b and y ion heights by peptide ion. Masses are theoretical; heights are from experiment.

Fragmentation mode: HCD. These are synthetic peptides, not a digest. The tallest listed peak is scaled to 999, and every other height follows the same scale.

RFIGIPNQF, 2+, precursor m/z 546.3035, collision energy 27
166.086 50 y(1)
294.145 60 y(2)
342.713 20 b(6) 2+
399.735 20 b(7) 2+
408.188 20 y(3)
417.261 30 b(3)
463.764 60 b(8) 2+
474.282 50 b(4)
505.241 260 y(4)
587.366 999 b(5)
798.462 120 b(7)
926.521 50 b(8)

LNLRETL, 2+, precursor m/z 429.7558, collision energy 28
132.102 350 y(1)
228.134 230 b(2)
233.150 50 y(2)
341.218 10 b(3)
364.208 20 b(6) 2+
497.319 30 b(4)
518.293 200 y(4)
626.362 70 b(5)
631.377 709 y(5)
727.410 200 b(6)
745.420 999 y(6)

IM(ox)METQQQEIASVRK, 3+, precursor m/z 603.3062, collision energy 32
147.113 122 y(1)
261.127 477 b(2)
280.679 44 y(5) 2+
303.214 122 y(2)
337.221 78 y(6) 2+
392.167 122 b(3)
401.743 33 y(7) 2+
402.282 78 y(3)
465.772 44 y(8) 2+
489.314 411 y(4)
521.210 166 b(4)
529.801 55 y(9) 2+
560.352 999 y(5)
593.831 78 y(10) 2+
622.258 111 b(5)
644.354 333 y(11) 2+
673.436 633 y(6)
708.876 244 y(12) 2+
750.316 144 b(6)
774.396 977 y(13) 2+
802.478 599 y(7)
847.914 311 y(14) 2+
878.375 78 b(7)
930.537 344 y(8)
1006.433 22 b(8)
1058.595 178 y(9)
1135.476 33 b(9)
1186.654 22 y(10)
1287.702 44 y(11)

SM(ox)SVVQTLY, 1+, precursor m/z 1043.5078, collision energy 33
182.081 150 y(1)
235.075 999 b(2)
295.165 166 y(2)
322.107 666 b(3)
396.213 83 y(3)
421.175 749 b(4)
520.244 316 b(5)
524.271 50 y(4)
648.302 33 b(6)
749.350 67 b(7)

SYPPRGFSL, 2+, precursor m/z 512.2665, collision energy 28
132.102 30 y(1)
219.134 20 y(2)
251.103 80 b(2)
387.219 999 y(7) 2+
579.325 20 y(5)
676.378 190 y(6)
773.430 739 y(7)

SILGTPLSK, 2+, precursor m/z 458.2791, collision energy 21
201.123 450 b(2)
314.207 80 b(3)
358.221 120 y(7) 2+
414.763 10 y(8) 2+
444.282 50 y(4)
545.329 30 y(5)
602.351 340 y(6)
715.435 999 y(7)

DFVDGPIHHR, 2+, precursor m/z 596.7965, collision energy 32
175.119 519 y(1)
263.103 849 b(2)
312.178 330 y(2)
330.190 70 y(5) 2+
358.701 689 y(6) 2+
362.171 100 b(3)
416.215 200 y(7) 2+
449.237 350 y(3)
465.749 310 y(8) 2+
477.198 20 b(4)
534.219 20 b(5)
539.283 90 y(9) 2+
562.321 50 y(4)
659.374 310 y(5)
716.395 999 y(6)
744.356 20 b(7)
831.422 959 y(7)
881.415 50 b(8)
930.490 290 y(8)
1018.474 20 b(9)

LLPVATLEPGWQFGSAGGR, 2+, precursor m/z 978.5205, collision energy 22
227.175 20 b(2)
289.162 20 y(3)
324.228 10 b(3)
360.199 10 y(4)
423.297 30 b(4)
494.334 70 b(5)
504.252 20 y(6)
595.381 80 b(6)
651.321 30 y(7)
708.465 110 b(7)
767.376 20 y(15) 2+
779.379 40 y(8)
837.508 330 b(8)
865.436 999 y(17) 2+
921.979 20 y(18) 2+
965.459 20 y(9)
1022.480 20 y(10)
1119.533 699 y(11)
1177.662 20 b(11)
1248.576 240 y(12)
1305.720 10 b(12)
1361.660 60 y(13)
1462.707 70 y(14)
1533.745 40 y(15)
1729.866 10 y(17)

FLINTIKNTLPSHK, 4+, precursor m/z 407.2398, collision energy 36
147.113 100 y(1)
228.134 130 y(6) 3+
234.632 80 y(4) 2+
261.160 519 b(2)
284.172 440 y(2)
371.204 270 y(3)
374.244 80 b(3)
462.767 20 y(8) 2+
468.257 999 y(4)
488.287 10 b(4)
581.341 20 y(5)
589.334 60 b(5)
682.388 20 y(6)
702.419 20 b(6)
796.431 60 y(7)
924.526 50 y(8)
944.556 40 b(8)